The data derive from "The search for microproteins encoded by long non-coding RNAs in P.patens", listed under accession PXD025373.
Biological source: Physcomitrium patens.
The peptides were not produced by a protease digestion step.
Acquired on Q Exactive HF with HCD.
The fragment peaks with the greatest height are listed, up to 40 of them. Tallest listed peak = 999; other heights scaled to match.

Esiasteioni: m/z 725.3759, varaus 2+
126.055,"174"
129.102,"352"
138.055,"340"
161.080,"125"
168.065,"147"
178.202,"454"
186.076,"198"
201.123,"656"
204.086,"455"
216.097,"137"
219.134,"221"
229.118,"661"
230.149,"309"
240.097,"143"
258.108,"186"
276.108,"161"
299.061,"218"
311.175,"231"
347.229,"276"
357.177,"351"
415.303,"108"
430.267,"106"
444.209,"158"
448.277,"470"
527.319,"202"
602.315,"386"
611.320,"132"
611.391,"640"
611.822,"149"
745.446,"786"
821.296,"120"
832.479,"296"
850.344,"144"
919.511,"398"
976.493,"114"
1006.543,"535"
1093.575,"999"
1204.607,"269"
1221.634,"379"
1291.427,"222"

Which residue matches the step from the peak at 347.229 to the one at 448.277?
The gap comes to 101.048. The residue that fits is threonine (T), residue mass 101.048.

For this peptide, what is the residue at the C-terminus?
Valine [V].

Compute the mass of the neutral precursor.
1448.737 Da, where the mass equals 2 times (m/z − 1.00728).

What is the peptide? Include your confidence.
1. VEQSSSSPSITKTV, probability 0.99

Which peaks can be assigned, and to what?
y11 = 1093.575, y7 = 745.446, b2 = 229.118, a2 = 201.123, y10 = 1006.543, y4 = 448.277, y9 = 919.511, y12-18^2 = 602.315, y12 = 1221.634, b3 = 357.177, internal-TK = 230.149, y8 = 832.479, y3 = 347.229, y12-17 = 1204.607, y2 = 219.134, internal-PSITK = 527.319, internal-EQ = 258.108, b4 = 444.209, y12^2 iso1 = 611.822, internal-EQ-18 = 240.097, internal-QS = 216.097, y12^2 = 611.320, y4-18 = 430.267

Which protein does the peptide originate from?
PPIase cyclophilin-type domain-containing protein (LOC112293731, A0A2K1J9Z3), residues 126 to 139.

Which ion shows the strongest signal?
The ion at m/z 1093.575 is y11, corresponding to the last 11 residues (SSSSPSITKTV), charge 1+.